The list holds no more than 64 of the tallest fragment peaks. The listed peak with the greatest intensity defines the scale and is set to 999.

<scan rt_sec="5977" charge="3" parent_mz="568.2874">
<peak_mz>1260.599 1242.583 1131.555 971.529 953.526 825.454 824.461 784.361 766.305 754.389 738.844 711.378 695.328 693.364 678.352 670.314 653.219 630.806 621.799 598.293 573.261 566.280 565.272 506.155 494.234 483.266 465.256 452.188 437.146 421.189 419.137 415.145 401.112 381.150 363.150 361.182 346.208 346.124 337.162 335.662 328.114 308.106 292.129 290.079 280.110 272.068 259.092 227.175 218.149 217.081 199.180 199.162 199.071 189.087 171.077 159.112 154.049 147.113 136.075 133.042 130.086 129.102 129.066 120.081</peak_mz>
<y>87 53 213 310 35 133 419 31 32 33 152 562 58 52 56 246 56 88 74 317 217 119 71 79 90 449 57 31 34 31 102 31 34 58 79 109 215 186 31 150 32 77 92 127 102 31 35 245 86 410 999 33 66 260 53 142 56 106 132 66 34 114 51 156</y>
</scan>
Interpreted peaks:
  120.081 immonium F
  129.066 internal-GA
  129.102 y1-H2O
  130.086 y1-NH3
  133.042 immonium C(cam)
  147.113 y1
  189.087 internal-SE-CO
  199.071 internal-SE-H2O
  199.180 a2
  217.081 internal-SE
  218.149 y2
  227.175 b2
  259.092 internal-EE
  272.068 internal-EC(+57.02)-H2O
  280.110 internal-C(+57.02)F-CO
  290.079 internal-EC(+57.02)
  308.106 internal-C(+57.02)F
  328.114 internal-SEE-H2O
  337.162 internal-HGAA
  346.124 internal-SEE
  346.208 y4
  381.150 internal-DHGA
  419.137 internal-EC(+57.02)F-H2O
  421.189 internal-C(+57.02)FI
  437.146 internal-EC(+57.02)F
  483.266 y5
  506.155 internal-SEEC(+57.02)
  566.280 y10++
  598.293 y6
  621.799 y11-H2O++
  630.806 y11++
  670.314 b11-H2O++
  693.364 y7-H2O
  695.328 y12++
  711.378 y7
  738.844 y13++
  824.461 y8
  953.526 y9-H2O
  971.529 y9
  1131.555 y10
  1242.583 y11-H2O
  1260.599 y11
Ranked matches:
* LLSEEC(+57.02)FILDHGAAK 0.99
PTMs: carbamidomethylation on C6; Elemental formula: C75H119N19O24S; Precursor error: +0.4 ppm; Bond coverage: 12 of 14; Source protein: Scinderin (Scin, Q60604); Residues: 277-291; Species: Mus musculus; Neutral mass: 1701.840 Da; Peptide ends: one end was not made by the enzyme; Residues the ladder does not order: G12-A13

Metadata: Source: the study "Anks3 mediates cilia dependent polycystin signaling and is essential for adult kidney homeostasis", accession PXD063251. Taxon: Mus musculus. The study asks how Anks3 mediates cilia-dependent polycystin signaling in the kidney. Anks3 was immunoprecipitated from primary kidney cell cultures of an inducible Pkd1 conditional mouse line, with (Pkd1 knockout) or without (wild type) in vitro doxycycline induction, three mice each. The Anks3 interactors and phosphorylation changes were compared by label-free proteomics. Conditions of this sample: strain: Pkd1 flox/flox; Pax8rtTA; TetOCre; material: primary kidney cell culture; extract: anti-Anks3 immunoprecipitate, 75 kDa gel band. The digestion used trypsin. Note that the instrument was Q Exactive Plus.